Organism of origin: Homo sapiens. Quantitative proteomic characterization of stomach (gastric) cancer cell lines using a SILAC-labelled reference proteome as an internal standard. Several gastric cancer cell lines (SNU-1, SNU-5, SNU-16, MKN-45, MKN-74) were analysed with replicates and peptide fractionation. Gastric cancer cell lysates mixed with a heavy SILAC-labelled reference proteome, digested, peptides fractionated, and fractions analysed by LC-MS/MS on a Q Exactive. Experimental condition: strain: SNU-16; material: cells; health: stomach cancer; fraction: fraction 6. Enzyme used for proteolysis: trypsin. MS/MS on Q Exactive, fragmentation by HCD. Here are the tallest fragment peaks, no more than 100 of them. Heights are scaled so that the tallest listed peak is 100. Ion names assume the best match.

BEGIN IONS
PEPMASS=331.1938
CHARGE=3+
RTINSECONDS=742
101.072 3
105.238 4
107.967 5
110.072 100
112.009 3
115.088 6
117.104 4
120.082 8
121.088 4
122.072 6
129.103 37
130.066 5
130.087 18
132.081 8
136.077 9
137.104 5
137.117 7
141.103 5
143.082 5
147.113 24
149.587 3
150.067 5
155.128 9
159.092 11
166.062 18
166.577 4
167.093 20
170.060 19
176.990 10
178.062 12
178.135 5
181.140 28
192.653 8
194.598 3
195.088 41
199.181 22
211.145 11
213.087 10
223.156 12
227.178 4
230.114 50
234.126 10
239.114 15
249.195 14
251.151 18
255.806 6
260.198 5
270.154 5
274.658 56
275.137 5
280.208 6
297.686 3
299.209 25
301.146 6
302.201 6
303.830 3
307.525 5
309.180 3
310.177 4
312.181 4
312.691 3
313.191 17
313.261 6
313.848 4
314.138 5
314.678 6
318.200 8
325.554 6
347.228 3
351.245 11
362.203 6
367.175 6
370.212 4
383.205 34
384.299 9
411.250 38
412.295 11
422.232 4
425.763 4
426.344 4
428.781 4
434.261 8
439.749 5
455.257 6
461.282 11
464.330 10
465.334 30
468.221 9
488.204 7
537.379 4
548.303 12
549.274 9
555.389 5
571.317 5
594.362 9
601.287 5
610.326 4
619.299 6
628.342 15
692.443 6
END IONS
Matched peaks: 147.113 y1+, 260.198 y2+, 347.228 y3+, 434.261 y4+, 571.317 y5+, 628.342 y6+, 314.678 y6++, 383.205 y7++, 255.806 y7+++, 439.749 y8++, 227.178 b2+, 129.103 y1-H2O+, 130.087 y1-NH3+, 610.326 y6-H2O+, 199.181 a2+, 110.072 immonium H
Top hit: LLHGHSSLK [almost certain, 99%]
Modified residues: none
Chemical formula: C44H74N14O12
Explained intensity: 26%
Cleavages seen: 8 of 8
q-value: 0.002
Protein's organism: Homo sapiens
Measured neutral mass: 990.560 Da